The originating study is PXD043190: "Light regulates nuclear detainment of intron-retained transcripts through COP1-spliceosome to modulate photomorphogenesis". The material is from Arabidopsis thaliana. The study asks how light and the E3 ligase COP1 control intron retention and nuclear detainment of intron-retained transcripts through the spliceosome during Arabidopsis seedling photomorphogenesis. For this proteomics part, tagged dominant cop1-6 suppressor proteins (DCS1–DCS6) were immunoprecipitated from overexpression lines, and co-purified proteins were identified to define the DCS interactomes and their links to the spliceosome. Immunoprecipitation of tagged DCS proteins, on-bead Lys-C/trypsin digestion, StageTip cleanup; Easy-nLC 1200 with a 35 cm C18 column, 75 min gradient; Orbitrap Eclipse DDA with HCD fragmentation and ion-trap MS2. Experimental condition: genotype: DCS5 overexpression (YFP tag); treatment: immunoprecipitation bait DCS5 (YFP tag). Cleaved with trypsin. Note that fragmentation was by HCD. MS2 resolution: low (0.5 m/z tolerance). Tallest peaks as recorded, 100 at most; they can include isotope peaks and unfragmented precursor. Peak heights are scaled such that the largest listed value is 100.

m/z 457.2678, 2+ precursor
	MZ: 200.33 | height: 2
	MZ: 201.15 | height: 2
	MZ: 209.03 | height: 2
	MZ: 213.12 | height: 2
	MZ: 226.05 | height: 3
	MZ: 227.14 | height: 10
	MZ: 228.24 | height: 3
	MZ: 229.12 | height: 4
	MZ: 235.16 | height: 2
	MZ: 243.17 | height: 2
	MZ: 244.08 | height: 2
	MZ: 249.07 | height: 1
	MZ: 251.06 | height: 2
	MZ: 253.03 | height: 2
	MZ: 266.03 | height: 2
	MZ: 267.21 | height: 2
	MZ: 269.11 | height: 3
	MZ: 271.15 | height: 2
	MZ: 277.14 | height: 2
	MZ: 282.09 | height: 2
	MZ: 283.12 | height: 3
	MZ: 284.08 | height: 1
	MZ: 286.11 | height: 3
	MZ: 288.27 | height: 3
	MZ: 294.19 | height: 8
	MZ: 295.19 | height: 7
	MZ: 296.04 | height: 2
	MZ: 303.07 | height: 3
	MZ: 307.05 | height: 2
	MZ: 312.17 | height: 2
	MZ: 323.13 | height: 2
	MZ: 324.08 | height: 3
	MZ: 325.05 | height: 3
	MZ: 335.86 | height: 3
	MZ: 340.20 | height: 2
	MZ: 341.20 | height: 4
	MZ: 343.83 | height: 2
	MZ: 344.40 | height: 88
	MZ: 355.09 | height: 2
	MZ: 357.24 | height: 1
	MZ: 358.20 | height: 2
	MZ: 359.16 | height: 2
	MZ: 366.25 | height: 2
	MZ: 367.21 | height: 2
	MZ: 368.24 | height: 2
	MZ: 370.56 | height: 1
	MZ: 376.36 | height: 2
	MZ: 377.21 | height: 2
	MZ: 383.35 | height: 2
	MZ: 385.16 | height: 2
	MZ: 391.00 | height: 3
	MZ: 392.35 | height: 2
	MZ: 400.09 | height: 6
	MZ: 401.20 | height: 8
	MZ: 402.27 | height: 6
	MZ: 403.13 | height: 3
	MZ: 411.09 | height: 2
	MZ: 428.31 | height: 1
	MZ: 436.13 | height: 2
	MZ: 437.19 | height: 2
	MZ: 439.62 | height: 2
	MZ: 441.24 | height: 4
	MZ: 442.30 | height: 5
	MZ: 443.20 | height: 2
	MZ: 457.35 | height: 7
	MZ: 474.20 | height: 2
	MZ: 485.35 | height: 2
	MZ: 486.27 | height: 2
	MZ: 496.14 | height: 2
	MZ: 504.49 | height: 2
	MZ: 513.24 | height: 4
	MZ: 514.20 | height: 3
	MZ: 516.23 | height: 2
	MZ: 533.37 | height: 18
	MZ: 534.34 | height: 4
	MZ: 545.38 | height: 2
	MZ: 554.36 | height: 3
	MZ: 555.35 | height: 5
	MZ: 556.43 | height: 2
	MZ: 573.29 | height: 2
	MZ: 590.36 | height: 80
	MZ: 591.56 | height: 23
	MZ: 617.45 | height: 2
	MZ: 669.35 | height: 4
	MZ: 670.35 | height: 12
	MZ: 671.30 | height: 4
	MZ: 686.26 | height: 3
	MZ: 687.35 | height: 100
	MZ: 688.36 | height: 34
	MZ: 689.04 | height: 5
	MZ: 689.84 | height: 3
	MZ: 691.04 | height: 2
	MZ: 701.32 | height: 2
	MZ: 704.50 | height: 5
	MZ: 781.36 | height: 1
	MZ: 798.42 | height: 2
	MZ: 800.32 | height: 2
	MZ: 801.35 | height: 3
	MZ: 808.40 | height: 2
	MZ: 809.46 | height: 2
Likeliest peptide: LIPGMNIR
Assignment confidence: 99%
Modifications: none | Formula: C40H72N12O10S | Theoretical neutral mass: 912.5215 Da | Precursor mass error: -0.5 ppm | Intensity explained: 63% | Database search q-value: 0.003 | Observed mass: 912.521 Da | Peptide ends: one end was not made by the enzyme | Residues the ladder does not order: I7-R8
Peak labels: y2 = 288.27, y3 = 402.27, y4 = 533.37, y5 = 590.36, y6 = 687.35, y6^2+ = 344.40, b2 = 227.14, y2-NH3 = 271.15, y6-NH3 = 670.35, y4 M+1 = 534.34, y5 M+1 = 591.56, y6-NH3 M+1 = 671.30, y6 M+1 = 688.36